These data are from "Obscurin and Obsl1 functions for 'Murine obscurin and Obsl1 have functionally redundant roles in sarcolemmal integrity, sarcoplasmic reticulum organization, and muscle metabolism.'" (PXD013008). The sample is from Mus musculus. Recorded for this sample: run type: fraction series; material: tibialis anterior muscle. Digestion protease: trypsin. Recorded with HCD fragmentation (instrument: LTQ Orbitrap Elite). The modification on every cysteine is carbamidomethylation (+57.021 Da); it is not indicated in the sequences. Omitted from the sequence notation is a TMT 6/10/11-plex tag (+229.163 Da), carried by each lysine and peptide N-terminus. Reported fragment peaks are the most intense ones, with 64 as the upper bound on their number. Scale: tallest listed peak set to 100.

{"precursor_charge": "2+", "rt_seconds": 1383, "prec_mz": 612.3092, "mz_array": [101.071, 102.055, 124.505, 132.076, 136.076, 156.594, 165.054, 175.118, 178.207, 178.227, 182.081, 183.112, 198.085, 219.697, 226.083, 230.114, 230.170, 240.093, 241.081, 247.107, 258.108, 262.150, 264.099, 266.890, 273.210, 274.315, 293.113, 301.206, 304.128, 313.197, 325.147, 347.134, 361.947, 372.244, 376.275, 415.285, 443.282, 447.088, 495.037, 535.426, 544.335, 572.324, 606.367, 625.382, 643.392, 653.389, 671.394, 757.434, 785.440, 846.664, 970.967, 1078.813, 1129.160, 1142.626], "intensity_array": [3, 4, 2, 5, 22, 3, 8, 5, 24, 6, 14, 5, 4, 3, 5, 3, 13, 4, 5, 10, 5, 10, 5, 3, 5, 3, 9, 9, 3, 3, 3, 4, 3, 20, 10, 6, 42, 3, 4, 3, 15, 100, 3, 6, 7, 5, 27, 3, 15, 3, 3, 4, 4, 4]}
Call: AAAEVNQEY [0.99]
Molecular formula: C50[13C]4H83N12[15N]O19
Mass error: +0.5 ppm
Explained intensity: 59%
Bonds covered: 7 of 8
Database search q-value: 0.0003
Taxon: Mus musculus
Measured neutral mass: 1222.604 Da
Cleavage: one end was not made by the enzyme
Residues whose order the peaks leave open: Q7-E8
Interpreted peaks: 101.07 -> imm(Q) | 102.06 -> imm(E) | 136.08 -> imm(Y) | 182.08 -> y1 | 230.11 -> internal QE-CO | 230.17 -> cleaved tag | 258.11 -> internal QE | 273.21 -> a1 | 293.11 -> y2-H2O | 301.21 -> b1 | 372.24 -> b2 | 415.29 -> a3 | 443.28 -> b3 | 572.32 -> b4 | 671.39 -> b5 | 785.44 -> b6